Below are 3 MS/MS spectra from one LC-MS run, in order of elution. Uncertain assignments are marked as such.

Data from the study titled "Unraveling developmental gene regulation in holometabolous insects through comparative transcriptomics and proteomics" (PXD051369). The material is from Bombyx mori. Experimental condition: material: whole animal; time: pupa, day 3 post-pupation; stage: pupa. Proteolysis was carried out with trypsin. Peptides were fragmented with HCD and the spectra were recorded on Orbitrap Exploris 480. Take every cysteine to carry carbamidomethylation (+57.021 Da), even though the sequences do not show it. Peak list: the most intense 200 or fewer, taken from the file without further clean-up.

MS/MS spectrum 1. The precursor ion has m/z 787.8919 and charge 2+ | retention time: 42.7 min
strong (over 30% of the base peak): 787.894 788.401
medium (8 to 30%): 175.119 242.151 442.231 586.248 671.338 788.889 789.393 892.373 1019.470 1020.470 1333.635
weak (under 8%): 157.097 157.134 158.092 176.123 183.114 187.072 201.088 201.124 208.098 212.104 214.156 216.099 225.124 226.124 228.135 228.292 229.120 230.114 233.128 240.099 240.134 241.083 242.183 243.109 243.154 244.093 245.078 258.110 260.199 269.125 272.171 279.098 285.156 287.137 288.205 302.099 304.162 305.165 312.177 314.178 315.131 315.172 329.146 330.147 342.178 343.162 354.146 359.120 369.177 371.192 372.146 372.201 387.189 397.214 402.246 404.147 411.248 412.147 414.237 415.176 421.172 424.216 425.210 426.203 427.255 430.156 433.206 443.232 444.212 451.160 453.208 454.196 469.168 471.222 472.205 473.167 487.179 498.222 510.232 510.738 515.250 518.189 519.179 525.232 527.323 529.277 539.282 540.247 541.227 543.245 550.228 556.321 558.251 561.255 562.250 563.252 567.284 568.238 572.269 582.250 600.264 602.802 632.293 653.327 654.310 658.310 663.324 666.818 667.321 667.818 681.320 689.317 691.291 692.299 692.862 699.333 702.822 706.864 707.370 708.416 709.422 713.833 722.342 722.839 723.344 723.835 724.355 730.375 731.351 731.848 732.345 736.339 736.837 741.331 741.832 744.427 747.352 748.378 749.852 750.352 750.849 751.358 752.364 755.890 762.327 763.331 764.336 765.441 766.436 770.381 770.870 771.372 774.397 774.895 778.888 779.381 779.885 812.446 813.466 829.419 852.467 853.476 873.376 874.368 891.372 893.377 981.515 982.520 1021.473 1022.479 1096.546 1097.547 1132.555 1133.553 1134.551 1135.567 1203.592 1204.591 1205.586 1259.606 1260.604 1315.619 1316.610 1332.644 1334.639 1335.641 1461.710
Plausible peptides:
- IQEAIKEAEEEER with an M+1 precursor, 99%
Formula: C65H108N18O27
Monoisotopic mass: 1572.7631 Da
Intensity explained: 30%
Cleavages seen: 11 of 12
Peaks accounted for: 1020.470 is y8 isotope | 242.151 is b2 | 175.119 is y1 | 1019.470 is y8 | 892.373 is y7 isotope | 442.231 is b4 | 1133.553 is y9 isotope | 891.372 is y7 | 371.192 is b3 | 1204.591 is y10 isotope | 1021.473 is y8 2nd isotope | 722.839 is y12-NH3++ isotope | 763.331 is y6 isotope | 762.327 is y6 | 667.321 is y11++ isotope | 304.162 is y2 | 722.342 is y12-NH3++ | 1132.555 is y9 | 243.154 is b2 isotope | 329.146 is int QEA | 1134.551 is y9 2nd isotope | 1205.586 is y10 2nd isotope | 225.124 is b2-NH3 | 1203.592 is y10 | 1332.644 is y11 | 723.344 is y12-NH3++ 2nd isotope | 893.377 is y7 2nd isotope | 667.818 is y11++ 2nd isotope | 562.250 is y4 | 658.310 is y11-NH3++ | 778.888 is precursor-NH3++ | 691.291 is y5 | 425.210 is b4-NH3 | 510.738 is y8++ isotope | 692.299 is y5 isotope | 1315.619 is y11-NH3 | 433.206 is y3 | 764.336 is y6 2nd isotope | 1022.479 is y8 3rd isotope | 305.165 is y2 isotope | 563.252 is y4 isotope | 214.156 is a2 | 330.147 is int QEA isotope | 287.137 is y2-NH3 | 510.232 is y8++ | 424.216 is b4-H2O | 176.123 is y1 isotope | 158.092 is y1-NH3 | 666.818 is y11++ | 812.446 is b7 | 414.237 is a4

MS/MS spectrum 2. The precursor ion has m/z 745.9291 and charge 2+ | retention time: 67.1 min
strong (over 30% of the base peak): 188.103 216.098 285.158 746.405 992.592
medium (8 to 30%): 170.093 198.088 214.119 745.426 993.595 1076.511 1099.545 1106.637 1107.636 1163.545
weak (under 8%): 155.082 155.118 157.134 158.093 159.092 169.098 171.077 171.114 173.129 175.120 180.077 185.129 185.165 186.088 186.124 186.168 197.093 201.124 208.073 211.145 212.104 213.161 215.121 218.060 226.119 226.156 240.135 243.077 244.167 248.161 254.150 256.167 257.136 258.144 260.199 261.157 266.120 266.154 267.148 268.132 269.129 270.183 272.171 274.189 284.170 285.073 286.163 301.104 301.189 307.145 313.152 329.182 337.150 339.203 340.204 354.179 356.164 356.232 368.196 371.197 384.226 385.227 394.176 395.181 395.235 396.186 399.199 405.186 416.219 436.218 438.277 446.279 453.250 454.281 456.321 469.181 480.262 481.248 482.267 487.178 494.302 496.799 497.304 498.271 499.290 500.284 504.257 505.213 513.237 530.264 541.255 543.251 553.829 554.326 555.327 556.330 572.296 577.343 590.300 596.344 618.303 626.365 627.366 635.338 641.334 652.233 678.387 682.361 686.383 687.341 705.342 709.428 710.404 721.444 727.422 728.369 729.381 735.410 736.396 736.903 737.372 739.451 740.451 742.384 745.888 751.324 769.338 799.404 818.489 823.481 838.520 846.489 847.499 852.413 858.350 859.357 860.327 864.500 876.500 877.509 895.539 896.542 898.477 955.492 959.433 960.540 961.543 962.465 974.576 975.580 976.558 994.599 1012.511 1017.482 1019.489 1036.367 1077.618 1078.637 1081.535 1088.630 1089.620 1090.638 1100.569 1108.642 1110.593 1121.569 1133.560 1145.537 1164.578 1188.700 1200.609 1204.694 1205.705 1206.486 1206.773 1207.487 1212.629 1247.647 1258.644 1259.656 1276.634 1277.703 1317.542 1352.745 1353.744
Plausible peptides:
- VNAVNPGVIATGLHK with an M+1 precursor, 99%
Formula: C66H112N20O19
Monoisotopic mass: 1488.8413 Da
Intensity explained: 30%
Cleavages seen: 11 of 14
Peaks accounted for: 285.158 is b3 | 992.592 is y10 | 214.119 is b2 | 993.595 is y10 isotope | 1106.637 is y11 | 1107.636 is y11 isotope | 1205.705 is y12 | 739.451 is y7 | 284.170 is y2 | 626.365 is y6 | 895.539 is y9 | 555.327 is y5 | 286.163 is b3 isotope | 356.232 is a4 | 384.226 is b4 | 496.799 is y10++ | 454.281 is y4 | 846.489 is b9-H2O | 399.199 is int NAVN | 994.599 is y10 2nd isotope | 197.093 is b2-NH3 | 974.576 is y10-H2O | 740.451 is y7 isotope | 1089.620 is y11-NH3 | 254.150 is int PGV | 975.580 is y10-H2O isotope | 896.542 is y9 isotope | 215.121 is b2 isotope | 498.271 is b5 | 497.304 is y10++ isotope | 267.148 is b3-H2O | 186.124 is a2 | 838.520 is y8 | 1088.630 is y11-H2O | 481.248 is b5-NH3 | 627.366 is y6 isotope | 1108.642 is y11 2nd isotope | 864.500 is b9 | 268.132 is b3-NH3 | 368.196 is int VNPG | 480.262 is b5-H2O | 556.330 is y5 isotope | 847.499 is b9-H2O isotope | 553.829 is y11++ | 438.277 is int PGVIA | 270.183 is int GVI | 721.444 is y7-H2O | 385.227 is b4 isotope | 554.326 is y11++ isotope

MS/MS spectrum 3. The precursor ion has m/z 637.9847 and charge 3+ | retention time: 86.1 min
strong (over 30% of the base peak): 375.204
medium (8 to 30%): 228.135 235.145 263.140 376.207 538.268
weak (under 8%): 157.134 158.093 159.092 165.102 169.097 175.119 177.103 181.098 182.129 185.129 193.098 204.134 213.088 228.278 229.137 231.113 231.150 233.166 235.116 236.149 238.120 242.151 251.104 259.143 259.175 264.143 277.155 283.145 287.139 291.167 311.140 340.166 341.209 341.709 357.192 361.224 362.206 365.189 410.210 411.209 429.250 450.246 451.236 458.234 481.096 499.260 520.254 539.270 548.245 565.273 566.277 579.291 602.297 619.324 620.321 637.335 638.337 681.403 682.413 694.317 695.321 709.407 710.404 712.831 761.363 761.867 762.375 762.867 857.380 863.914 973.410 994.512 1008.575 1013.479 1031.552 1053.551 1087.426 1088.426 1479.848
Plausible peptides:
- GGLRDPILDDYEDFQR with an M+3 precursor, 60%
- something unlisted, 40%
Peaks accounted for: 228.135 is b3 | 283.145 is y4++ | 709.407 is b7 | 229.137 is b3 isotope | 694.317 is y5 | 565.273 is y4 | 175.119 is y1 | 1088.426 is y8 isotope | 695.321 is y5 isotope | 682.413 is a7 isotope | 1087.426 is y8 | 681.403 is a7 | 450.246 is y3 | 566.277 is y4 isotope | 499.260 is b5 | 857.380 is y6 | 158.093 is y1-NH3 | 579.291 is b6-NH3 | 548.245 is y4-NH3